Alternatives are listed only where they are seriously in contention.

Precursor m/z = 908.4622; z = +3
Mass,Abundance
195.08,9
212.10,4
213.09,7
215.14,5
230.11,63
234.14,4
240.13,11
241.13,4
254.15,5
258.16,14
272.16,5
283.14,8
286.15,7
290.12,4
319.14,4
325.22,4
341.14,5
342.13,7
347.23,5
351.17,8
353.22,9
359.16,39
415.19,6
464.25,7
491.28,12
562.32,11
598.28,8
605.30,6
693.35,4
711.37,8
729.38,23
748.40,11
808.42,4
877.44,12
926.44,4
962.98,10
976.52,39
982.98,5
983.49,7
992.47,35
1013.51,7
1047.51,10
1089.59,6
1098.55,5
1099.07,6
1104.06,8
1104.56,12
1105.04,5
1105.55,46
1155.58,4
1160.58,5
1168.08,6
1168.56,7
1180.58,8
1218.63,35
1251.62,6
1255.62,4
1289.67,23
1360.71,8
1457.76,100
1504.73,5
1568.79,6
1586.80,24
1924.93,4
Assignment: WVELGITPINSFDAFNLRPGGEYK [0.90]
Modifications: none
Chemical formula: C127H187N31O36
Mass error: -3.9 ppm
Share of listed intensity explained: 14%
Cleavages seen: 7 of 23
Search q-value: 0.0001
Measured neutral mass: 2722.365 Da
Identified fragments: y10 at 1180.58 | y11 +A at 1251.62 | y17 at 1924.93 | y17++ at 962.98 | y18++ +T at 1013.51 | y20++ +GI at 1098.55 | b2 +WV at 286.15 | b3 +E at 415.19 | b20-H2O++ at 1105.55 | a2 at 258.16
Looks chimeric with: TQEPAALLDEWAGSLSK [z=2] - b2 at 230.11 | y2 at 234.14 | y3 at 347.23 | b3 at 359.16 | y5 at 491.28 | y6 at 562.32 | b6 at 598.28 | y7 at 748.40 | y11 at 1218.63

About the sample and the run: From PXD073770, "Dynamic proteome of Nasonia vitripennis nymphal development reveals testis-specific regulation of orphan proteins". The sample was prepared from Nasonia vitripennis. The digestion used trypsin. Instrument used: Q Exactive HF.